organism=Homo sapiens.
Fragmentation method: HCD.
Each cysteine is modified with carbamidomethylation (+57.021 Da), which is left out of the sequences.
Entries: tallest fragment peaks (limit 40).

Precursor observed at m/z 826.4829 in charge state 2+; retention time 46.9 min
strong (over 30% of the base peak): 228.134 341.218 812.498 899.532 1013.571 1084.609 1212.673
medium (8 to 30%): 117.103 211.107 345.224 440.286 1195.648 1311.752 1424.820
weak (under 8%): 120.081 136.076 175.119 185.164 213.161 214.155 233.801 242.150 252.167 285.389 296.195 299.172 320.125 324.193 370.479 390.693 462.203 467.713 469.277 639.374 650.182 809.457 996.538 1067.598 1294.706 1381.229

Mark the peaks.
175.119 y1+ | 185.164 internal LV-CO | 211.107 b2-NH3+ | 213.161 internal LV | 214.155 internal QL-CO | 228.134 b2+ | 242.150 internal QL | 299.172 internal VQA | 324.193 b3-NH3+ | 341.218 b3+ | 345.224 y3+ | 440.286 b4+ | 469.277 internal QLVQ | 812.498 y8+ | 899.532 y9+ | 996.538 y10-NH3+ | 1013.571 y10+ | 1084.609 y11+ | 1195.648 y12-NH3+ | 1212.673 y12+ | 1294.706 y13-NH3+ | 1424.820 y14+

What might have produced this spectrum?
VQLVQANSPASLVGLR
Confidence in the match: 0.99

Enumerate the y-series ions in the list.
y1, y3, y8, y9, y10, y11, y12 and y14.